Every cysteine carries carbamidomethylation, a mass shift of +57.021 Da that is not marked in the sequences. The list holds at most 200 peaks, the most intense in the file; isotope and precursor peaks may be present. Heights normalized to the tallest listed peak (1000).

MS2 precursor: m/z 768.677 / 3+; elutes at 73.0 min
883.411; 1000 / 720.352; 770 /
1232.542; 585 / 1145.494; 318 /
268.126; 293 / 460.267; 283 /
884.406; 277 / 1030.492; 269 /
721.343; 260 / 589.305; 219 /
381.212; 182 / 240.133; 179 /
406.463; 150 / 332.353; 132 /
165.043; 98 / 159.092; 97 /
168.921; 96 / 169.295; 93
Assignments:
imm(W)	159.092
y3	460.267
y4	589.305
y5	720.352
y6	883.411
y6 isotope	884.406
y7	1030.492
y8	1145.494
y9	1232.542
Peptide: LSCATSGFTFSDFYMEWVR
Conf.: 0.90
PTMs: only the fixed ones
Molecular formula: C105H146N24O31S2
Matched intensity: 72%
Bonds covered: 7 of 18
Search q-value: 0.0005
Residues whose order the peaks leave open: L1-F10, W17-R19

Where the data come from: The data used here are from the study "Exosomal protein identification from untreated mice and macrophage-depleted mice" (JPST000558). The biological material was derived from Mus musculus. Conditions of this sample: material: plasma-derived exosomes; treatment: macrophage depletion. Peptides were generated by digestion with trypsin. These spectra were measured on Q Exactive.